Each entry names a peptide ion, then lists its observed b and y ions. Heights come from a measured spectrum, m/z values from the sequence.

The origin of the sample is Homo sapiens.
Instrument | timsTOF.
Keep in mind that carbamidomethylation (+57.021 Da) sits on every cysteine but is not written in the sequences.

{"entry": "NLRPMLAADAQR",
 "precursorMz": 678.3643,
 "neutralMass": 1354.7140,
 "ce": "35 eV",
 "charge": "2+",
 "peak_list": {"228.134": [1.00, "b2"], "374.215": [0.65, "y3"], "384.235": [0.96, "b3"], "631.316": [0.45, "y6"], "725.413": [0.54, "b6"], "744.400": [0.46, "y7"], "796.450": [0.50, "b7"], "867.487": [0.23, "b8"], "972.493": [0.49, "y9"], "982.514": [0.27, "b9"], "1053.551": [0.28, "b10"], "1181.609": [0.69, "b11"]}}

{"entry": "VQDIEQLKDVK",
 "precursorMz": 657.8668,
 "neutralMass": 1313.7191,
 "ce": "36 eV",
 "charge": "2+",
 "peak_list": {"228.134": [0.65, "b2"], "246.181": [0.35, "y2"], "343.161": [0.57, "b3"], "361.208": [0.56, "y3"], "489.303": [0.50, "y4"], "585.288": [0.43, "b5"], "602.387": [0.52, "y5"], "713.346": [0.41, "b6"], "730.446": [0.46, "y6"], "826.430": [0.46, "b7"], "859.488": [0.46, "y7"], "972.572": [0.59, "y8"], "1069.552": [0.30, "b9"], "1087.599": [1.00, "y9"], "1215.658": [0.62, "y10"]}}

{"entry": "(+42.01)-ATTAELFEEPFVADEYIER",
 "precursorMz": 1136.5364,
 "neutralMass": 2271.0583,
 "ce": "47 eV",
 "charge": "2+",
 "peak_list": {"304.162": [0.37, "y2"], "316.150": [0.33, "b3"], "387.187": [0.39, "b4"], "516.230": [1.00, "b5"], "580.309": [0.38, "y4"], "629.314": [0.51, "b6"], "709.352": [0.31, "y5"], "776.383": [0.31, "b7"], "824.378": [0.36, "y6"], "895.416": [0.30, "y7"], "905.425": [0.12, "b8"], "994.484": [0.21, "y8"], "1034.468": [0.22, "b9"], "1238.605": [0.18, "y10"], "1367.648": [0.26, "y11"], "1496.690": [0.19, "y12"]}}

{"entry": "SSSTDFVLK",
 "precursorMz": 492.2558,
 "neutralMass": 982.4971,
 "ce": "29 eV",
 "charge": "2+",
 "peak_list": {"359.265": [0.21, "y3"], "506.334": [0.30, "y4"], "621.361": [0.27, "y5"], "722.408": [0.22, "y6"], "724.315": [0.30, "b7"], "809.440": [1.00, "y7"], "896.472": [0.47, "y8"]}}